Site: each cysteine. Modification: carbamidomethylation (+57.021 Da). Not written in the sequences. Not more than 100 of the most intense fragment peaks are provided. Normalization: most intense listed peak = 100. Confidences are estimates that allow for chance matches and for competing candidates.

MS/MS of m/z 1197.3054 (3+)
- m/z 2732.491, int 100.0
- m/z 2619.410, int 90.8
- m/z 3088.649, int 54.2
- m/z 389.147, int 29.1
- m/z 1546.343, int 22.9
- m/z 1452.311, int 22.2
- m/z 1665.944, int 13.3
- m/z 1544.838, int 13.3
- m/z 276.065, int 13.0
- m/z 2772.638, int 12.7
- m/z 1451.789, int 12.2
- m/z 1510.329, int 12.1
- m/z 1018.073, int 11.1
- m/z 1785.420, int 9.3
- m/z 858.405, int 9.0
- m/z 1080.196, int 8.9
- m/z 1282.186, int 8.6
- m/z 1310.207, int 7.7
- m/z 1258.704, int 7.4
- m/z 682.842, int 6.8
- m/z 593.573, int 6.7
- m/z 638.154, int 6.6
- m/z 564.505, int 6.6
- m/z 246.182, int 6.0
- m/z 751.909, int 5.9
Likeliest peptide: CDLIADGIIGAVEEVGVNVPVVVRLEGNNAELGAK
Assignment confidence: 0.60
Fragment matches:
y16: 1665.944
y20++: 1018.073
y26: 2619.410
y26++: 1310.207
y27: 2732.491
y29++: 1451.789
y31: 3088.649
y31++: 1544.838
b2: 276.065
b3: 389.147
b8: 858.405

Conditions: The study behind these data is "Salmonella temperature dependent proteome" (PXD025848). Sample species: Salmonella enterica subsp. enterica serovar Typhimurium str. 14028S. The sample: strain: 14028s (NCTC 12023); genotype: wild type; material: whole cell lysate; treatment: growth temperature 20 °C; medium: LB medium. Proteins were digested with trypsin. Instrument of acquisition: Q Exactive.